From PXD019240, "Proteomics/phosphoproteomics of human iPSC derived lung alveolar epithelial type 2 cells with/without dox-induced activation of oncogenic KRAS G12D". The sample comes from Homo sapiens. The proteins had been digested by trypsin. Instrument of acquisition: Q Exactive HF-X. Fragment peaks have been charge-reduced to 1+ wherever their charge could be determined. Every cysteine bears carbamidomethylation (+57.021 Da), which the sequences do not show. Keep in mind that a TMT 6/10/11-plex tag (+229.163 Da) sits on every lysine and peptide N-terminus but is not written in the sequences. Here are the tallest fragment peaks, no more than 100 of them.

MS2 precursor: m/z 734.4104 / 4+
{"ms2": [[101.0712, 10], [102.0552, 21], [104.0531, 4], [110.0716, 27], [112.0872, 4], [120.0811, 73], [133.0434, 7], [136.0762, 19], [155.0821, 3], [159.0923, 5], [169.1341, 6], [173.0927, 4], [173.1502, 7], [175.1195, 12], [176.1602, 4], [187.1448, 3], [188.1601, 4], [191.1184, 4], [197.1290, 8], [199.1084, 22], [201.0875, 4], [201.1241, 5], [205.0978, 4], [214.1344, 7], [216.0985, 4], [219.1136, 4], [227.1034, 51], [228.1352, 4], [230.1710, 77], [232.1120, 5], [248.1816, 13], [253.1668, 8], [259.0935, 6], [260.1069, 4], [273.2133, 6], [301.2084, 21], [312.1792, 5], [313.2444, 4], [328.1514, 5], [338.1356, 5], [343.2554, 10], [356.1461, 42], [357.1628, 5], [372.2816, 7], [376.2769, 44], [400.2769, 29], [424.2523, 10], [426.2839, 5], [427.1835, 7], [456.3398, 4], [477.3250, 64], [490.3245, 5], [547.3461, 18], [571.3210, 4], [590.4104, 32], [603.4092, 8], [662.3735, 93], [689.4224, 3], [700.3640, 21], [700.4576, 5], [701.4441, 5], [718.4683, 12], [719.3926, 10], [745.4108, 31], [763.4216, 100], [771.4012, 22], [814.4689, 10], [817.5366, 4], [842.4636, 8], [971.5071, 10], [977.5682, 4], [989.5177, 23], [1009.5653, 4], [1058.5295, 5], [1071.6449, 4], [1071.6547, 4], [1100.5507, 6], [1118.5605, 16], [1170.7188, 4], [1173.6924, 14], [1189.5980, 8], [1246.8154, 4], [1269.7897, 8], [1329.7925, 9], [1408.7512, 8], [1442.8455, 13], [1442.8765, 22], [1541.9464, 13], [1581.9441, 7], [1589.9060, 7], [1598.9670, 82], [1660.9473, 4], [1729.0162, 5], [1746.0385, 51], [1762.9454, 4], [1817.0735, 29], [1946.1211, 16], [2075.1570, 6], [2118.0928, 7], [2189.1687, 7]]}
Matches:
- AVFDTPEEAFGVLRPVCVQLTK (0.99)
Modifications: only the fixed ones
Formula: C128[13C]8H218N30[15N]2O37S
Error: +1.2 ppm
Bond coverage: 20 of 21
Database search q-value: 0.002
Organism: Homo sapiens
Peak annotations:
101.07	imm. Q
102.06	imm. E
112.09	imm. R-NH3
120.08	imm. F
133.04	imm. C(cam)
169.13	PV-CO internal
173.09	EA-CO internal
191.12	AF-CO internal
197.13	PV internal
199.11	TP internal
201.09	EA internal
205.10	FG internal
219.11	AF internal
227.10	PE internal
228.14	VQ internal
230.17	cleaved tag
232.11	VC-CO internal
259.09	EE internal
260.11	VC internal
273.21	a1
301.21	b1
328.15	TPE internal
338.14	PEE-H2O internal
356.15	PEE internal
357.16	PVC internal
372.28	a2
376.28	y1
400.28	b2
426.28	GVLR internal
427.18	PEEA internal
477.33	y2
547.35	b3
590.41	y3
662.37	b4
700.46	y4-H2O
701.44	y4-NH3
718.47	y4
745.41	b5-H2O
763.42	b5
817.54	y5
842.46	b6-H2O
971.51	b7-H2O
977.57	y6
989.52	b7
1100.55	b8-H2O
1118.56	b8
1173.69	y8
1189.60	b9
1329.79	y9
1442.88	y10
1541.95	y11
1581.94	y12-NH3
1598.97	y12
1729.02	y13-NH3
1746.04	y13
1817.07	y14
1946.12	y15
2075.16	y16
2118.09	b17